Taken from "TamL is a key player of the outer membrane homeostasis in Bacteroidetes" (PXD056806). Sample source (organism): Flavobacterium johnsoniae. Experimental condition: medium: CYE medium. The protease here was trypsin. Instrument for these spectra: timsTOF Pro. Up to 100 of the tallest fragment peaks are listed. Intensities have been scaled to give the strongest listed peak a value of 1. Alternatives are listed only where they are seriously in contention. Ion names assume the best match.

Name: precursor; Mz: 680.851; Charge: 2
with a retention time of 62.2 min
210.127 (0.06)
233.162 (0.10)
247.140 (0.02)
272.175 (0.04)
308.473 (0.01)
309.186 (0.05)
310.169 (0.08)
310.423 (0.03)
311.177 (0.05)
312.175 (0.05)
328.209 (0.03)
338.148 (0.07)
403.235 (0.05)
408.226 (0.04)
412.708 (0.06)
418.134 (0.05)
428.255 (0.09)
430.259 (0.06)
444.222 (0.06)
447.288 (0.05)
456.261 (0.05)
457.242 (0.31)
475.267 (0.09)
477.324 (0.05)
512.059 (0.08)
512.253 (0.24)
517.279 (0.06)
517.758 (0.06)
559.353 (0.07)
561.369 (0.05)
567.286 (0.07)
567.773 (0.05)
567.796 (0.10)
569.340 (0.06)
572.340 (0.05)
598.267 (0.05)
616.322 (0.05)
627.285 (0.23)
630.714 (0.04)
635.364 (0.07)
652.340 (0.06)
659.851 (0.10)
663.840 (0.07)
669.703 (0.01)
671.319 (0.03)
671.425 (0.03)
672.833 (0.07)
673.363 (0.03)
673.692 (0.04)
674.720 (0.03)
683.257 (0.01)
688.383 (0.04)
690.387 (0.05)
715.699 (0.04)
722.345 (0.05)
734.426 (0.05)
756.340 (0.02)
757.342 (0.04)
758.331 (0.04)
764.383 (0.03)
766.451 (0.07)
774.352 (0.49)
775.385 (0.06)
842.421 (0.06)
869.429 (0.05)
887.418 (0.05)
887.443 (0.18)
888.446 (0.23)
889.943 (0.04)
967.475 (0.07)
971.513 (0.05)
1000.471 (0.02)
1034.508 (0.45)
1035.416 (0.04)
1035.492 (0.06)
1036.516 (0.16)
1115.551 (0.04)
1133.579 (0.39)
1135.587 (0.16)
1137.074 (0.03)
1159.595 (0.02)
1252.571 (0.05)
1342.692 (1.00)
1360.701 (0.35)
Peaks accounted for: b2-H2O (210.127), y2 (312.175), int. EAH (338.148), int. FIF (408.226), y7++ (444.222), b4-H2O (456.261), b4-NH3 (457.242), y4 (512.253), y8++ (517.758), y9++ (567.286), b5-H2O (569.340), y5 (627.285), b6 (734.426), y6-H2O (756.340), y6 (774.352), y7-H2O (869.429), y7 (887.443), y8 (1034.508), y9-H2O (1115.551), y9 (1133.579), precursor (1360.701)
ID: QVVFIFDEAHR
Est. probability: 0.99
Molecular formula: C63H93N17O17; Theoretical neutral mass: 1359.6935 Da; Explained intensity: 42%; Bonds covered: 7 of 10; Protein: Type I restriction enzyme endonuclease subunit (Fjoh_4396, A5FBL4); Protein positions: 407-417; Protein's organism: Flavobacterium johnsoniae; Neutral mass: 1359.687 Da; Residues the ladder does not order: Q1-V2, E8-A9, H10-R11